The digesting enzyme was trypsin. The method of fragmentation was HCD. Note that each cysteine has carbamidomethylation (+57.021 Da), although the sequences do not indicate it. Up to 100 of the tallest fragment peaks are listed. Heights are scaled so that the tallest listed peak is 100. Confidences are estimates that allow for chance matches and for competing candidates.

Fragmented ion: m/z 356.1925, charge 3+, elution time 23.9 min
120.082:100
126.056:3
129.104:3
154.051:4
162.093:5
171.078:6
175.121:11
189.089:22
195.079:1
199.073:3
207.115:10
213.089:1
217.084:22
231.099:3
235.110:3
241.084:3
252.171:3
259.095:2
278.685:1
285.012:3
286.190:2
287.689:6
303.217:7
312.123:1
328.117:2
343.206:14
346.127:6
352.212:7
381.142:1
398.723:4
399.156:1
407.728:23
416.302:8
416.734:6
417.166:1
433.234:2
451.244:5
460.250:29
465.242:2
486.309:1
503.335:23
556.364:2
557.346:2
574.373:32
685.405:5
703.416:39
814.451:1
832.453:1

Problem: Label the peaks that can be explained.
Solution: imm F at 120.08 | y1 at 175.12 | int(SE-CO) at 189.09 | int(SE-H2O) at 199.07 | a2 at 207.12 | int(SE) at 217.08 | int(EE-CO) at 231.10 | b2 at 235.11 | int(EE-H2O) at 241.08 | y4++ at 252.17 | int(EE) at 259.10 | y5-H2O++ at 278.69 | y2-NH3 at 286.19 | y5++ at 287.69 | y2 at 303.22 | int(SEE-H2O) at 328.12 | y6-H2O++ at 343.21 | int(SEE) at 346.13 | y6++ at 352.21 | y7-H2O++ at 407.73 | y3 at 416.30 | y7++ at 416.73 | int(SEEA) at 417.17 | y8-H2O++ at 451.24 | y8++ at 460.25 | y4-NH3 at 486.31 | y4 at 503.34 | y5-H2O at 556.36 | y5-NH3 at 557.35 | y5 at 574.37 | y6-H2O at 685.41 | y6 at 703.42 | y7-H2O at 814.45 | y7 at 832.45

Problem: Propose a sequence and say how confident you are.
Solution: FSEEASLKR (confidence 99%)

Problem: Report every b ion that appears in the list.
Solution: b2.

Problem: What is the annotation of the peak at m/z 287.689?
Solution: For m/z 287.689, the assignment is y5++: the last 5 residues (ASLKR), charge 2+.

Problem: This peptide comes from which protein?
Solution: B-cell lymphoma 6 protein (BCL6, P41182), residues 527 to 535.

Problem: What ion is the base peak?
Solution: m/z 120.082 corresponds to imm F, i.e. the immonium ion of phenylalanine.